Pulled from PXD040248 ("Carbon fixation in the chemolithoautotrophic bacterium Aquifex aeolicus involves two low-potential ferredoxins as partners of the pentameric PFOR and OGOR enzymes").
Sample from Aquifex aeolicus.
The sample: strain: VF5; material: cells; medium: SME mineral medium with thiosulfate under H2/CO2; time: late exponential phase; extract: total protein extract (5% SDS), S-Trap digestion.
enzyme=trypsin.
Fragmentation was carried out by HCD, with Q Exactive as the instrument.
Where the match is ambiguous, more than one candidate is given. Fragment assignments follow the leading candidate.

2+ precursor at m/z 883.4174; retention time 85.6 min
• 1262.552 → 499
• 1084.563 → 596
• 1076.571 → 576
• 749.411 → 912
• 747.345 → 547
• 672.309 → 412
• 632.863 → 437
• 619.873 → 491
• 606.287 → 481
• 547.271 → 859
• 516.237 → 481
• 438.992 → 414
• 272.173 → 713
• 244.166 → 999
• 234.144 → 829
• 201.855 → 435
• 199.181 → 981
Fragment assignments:
- 234.144: y2
- 547.271: y5
- 747.345: y7
- 199.181: a2
Top hit: LLDYDVYHEAPTDSK (confidence 0.60)
Precursor neutral mass: 1764.820 Da